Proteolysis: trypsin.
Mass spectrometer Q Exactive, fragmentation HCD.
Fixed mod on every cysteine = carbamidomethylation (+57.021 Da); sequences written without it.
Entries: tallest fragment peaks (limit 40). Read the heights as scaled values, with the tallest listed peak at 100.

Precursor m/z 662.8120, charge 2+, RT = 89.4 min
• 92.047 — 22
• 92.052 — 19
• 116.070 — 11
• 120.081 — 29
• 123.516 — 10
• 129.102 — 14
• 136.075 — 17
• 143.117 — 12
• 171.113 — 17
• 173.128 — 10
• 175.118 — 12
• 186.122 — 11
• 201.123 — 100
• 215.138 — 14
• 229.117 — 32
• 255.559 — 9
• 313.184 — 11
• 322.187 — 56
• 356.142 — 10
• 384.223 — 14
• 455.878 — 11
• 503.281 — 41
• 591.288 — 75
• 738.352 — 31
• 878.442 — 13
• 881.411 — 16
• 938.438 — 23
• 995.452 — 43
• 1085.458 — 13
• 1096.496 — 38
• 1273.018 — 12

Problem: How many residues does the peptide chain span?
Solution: Residues: 12.

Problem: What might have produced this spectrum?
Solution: DITGGE[+14.0157]FPGDFR 90%

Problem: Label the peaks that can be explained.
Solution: 175.118: y1; 322.187: y2; 591.288: y5; 738.352: y6; 881.411: y7; 938.438: y8; 995.452: y9; 1096.496: y10; 229.117: b2; 201.123: a2; 215.138: int. IT; 120.081: imm F

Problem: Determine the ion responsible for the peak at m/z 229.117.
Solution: m/z 229.117 is b2: the first 2 residues (DI), charge 1+.

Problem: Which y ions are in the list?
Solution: y1, y2, y5, y6, y7, y8, y9 and y10.

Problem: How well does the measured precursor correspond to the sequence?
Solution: The calculated m/z comes out at 662.8120, for an error of -0.1 ppm.